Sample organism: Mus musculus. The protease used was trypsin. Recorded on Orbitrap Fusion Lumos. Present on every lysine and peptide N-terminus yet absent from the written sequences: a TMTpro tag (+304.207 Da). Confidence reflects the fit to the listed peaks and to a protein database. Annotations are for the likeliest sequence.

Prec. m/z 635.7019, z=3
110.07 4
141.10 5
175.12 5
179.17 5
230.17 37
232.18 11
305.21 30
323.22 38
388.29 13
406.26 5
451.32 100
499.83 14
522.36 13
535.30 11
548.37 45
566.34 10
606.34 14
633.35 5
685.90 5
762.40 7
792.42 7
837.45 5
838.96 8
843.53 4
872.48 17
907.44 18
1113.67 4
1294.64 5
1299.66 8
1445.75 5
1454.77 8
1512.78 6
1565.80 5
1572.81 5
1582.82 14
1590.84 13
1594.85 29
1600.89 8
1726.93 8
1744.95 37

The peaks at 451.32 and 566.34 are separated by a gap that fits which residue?
Here the gap is 115.02, a match for aspartate (D) with its residue mass of 115.03.

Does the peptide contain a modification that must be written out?
The answer is no.

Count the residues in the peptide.
Its length is 8 residues.

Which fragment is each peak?
y(1) 451.32
whole tag 305.21
b(5) 907.44
b(3) 606.34
y(3)++ 499.83
b(2) 535.30
y(2) 566.34
b(7) 1454.77
b(4) 792.42
b(1) 406.26
y(6)++ 685.90
y(4) 1113.67

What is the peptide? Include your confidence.
TEAWDKDK
How sure: firm
Lower-ranked matches: none

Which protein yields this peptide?
Nebulin (Neb, A0A571BF58), residues 2962 to 2969.

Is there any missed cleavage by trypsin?
Yes, 1; the enzyme did not cut after K6.

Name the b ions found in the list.
b1, b2, b3, b4, b5 and b7.

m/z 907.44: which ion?
m/z 907.44, ion b(5), the first 5 residues (TEAWD), charge 1+.